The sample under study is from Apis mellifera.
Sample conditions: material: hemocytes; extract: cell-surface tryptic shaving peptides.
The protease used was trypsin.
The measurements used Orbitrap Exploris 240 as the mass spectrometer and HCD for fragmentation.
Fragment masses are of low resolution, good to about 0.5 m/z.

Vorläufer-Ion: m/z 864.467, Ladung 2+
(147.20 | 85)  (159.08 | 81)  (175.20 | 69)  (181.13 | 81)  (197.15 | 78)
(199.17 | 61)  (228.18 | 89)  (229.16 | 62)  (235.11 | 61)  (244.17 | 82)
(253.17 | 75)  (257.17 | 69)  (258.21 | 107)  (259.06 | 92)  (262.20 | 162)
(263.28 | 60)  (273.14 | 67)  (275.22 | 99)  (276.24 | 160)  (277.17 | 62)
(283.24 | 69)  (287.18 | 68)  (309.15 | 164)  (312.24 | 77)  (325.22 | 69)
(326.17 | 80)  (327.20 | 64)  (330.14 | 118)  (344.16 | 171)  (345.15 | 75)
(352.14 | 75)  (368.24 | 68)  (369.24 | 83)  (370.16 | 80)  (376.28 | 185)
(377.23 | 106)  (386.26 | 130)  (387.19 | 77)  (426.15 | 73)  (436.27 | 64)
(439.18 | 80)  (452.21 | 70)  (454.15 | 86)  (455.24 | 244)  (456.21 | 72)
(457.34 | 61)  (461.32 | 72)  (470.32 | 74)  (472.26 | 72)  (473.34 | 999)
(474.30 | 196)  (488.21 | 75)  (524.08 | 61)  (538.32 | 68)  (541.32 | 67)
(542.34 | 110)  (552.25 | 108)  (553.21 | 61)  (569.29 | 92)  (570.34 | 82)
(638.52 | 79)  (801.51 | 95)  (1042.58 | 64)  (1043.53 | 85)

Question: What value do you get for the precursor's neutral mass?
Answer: From (m/z − 1.00728) × 2 we get 1726.919 Da.

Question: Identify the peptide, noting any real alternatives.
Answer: TGNNTVVLQNTIPTQK
Estimated confidence: 0.99

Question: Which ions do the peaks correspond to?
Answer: 147.20 y1, 159.08 b2, 257.17 y2-18, 258.21 y2-17, 273.14 b3, 275.22 y2, 369.24 b4-18, 376.28 y3, 387.19 b4, 455.24 y4-18, 470.32 b5-18, 473.34 y4, 474.30 y4 M+1, 488.21 b5, 569.29 b6-18, 801.51 y7, 1042.58 y9

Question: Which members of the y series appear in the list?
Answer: y1, y2, y3, y4, y7 and y9.

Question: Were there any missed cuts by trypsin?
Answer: The peptide contains none.

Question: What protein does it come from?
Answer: Uncharacterized protein LOC551566 (LOC551566, A0A7M7L9E6), residues 1855 to 1870.

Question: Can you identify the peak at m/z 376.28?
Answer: Ion: y3. m/z: 376.28. Corresponds to the last 3 residues (TQK), charge 1+.